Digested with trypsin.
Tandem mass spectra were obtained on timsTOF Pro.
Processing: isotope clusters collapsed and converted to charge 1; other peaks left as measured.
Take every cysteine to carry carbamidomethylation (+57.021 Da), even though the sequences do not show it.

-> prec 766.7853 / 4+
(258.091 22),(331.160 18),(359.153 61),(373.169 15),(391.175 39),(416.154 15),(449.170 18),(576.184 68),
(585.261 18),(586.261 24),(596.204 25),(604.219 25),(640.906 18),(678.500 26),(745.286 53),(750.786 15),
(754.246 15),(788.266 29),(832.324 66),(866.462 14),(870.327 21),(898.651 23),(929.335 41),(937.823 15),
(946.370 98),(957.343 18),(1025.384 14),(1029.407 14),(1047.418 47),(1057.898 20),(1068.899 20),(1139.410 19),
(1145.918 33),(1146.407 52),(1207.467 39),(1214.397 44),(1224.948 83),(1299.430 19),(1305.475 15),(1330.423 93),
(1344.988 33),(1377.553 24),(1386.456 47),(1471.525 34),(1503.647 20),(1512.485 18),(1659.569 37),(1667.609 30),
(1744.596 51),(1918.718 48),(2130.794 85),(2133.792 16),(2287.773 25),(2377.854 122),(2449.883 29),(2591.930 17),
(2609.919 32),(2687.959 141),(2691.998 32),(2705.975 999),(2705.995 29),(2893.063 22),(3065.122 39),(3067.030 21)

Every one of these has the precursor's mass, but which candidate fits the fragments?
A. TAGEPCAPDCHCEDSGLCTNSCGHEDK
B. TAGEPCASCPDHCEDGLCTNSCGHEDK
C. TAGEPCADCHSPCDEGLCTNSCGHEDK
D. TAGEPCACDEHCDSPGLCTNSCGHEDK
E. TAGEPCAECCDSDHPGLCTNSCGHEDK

Answer B: TAGEPCASCPDHCEDGLCTNSCGHEDK. Matches among the b and y ions: 16 for A, 20 for B, 16 for C, 16 for D and 16 for E.

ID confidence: 99%
Fragment assignments: y3 = 391.175; y5 = 585.261; y6 = 745.286; y7 = 832.324; y8 = 946.370; y9 = 1047.418; y10 = 1207.467; y10(2+) = 604.219; y12 = 1377.553; y16 = 1918.718; y18 = 2130.794; y19(2+) = 1145.918; y20 = 2377.854; y21(2+) = 1224.948; y22(3+) = 870.327; y23 = 2705.975; b4 = 359.153; b11 = 1146.407; b16 = 1744.596; b17(2+) = 929.335; y3-H2O = 373.169; y9-H2O = 1029.407; y22-NH3 = 2591.930; y23-H2O = 2687.959; y23-NH3(2+) = 1344.988; a4 = 331.160; int(PC) = 258.091; int(PDHCED) = 754.246